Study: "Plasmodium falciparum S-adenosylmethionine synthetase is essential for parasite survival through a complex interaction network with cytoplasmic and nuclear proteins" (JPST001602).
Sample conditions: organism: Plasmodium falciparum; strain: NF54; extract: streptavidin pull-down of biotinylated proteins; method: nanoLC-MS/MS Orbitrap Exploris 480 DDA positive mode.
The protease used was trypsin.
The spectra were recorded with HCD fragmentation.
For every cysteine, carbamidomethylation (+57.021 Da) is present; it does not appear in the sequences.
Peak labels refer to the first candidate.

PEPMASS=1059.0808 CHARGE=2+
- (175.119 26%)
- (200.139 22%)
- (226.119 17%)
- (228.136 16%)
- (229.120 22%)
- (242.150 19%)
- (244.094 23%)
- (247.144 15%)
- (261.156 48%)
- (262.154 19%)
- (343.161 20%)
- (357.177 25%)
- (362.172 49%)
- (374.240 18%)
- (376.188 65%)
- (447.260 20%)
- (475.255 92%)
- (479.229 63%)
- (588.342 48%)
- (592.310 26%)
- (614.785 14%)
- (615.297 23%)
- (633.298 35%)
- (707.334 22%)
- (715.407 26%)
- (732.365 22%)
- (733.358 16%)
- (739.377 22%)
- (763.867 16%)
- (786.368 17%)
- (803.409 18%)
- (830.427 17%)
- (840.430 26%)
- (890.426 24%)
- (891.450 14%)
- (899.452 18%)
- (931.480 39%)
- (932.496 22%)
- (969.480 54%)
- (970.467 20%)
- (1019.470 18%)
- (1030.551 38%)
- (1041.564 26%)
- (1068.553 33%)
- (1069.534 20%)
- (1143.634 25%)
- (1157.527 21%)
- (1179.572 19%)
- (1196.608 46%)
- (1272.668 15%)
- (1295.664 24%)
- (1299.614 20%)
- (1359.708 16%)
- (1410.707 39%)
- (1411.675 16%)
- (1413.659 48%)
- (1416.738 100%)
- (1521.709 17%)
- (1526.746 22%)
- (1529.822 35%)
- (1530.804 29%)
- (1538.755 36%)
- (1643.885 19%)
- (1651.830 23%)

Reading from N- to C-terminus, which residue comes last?
Lysine (K)

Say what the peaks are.
261.156: y2
374.240: y3
715.407: y7
830.427: y8
931.480: y9
1030.551: y10
1143.634: y11
1272.668: y12
1359.708: y13
1416.738: y14
1529.822: y15
229.120: b2
376.188: b3
475.255: b4
588.342: b5
447.260: a4
228.136: int GGI
362.172: int DFV

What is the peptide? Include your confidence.
IDFVLIGSEIVTDNGGIINK [very strong, 99%]
Probable co-eluting peptide: IKEEDGNIEEAANILQDVQVETFISMNK, 3+, precursor 1059.86. Ions: y4 479.229, y5 592.310, b5 615.297, y6 739.377, b7 786.368, y7 840.430, b8 899.452, b10 1157.527, y11 1295.664, y13 1538.755, y14 1651.830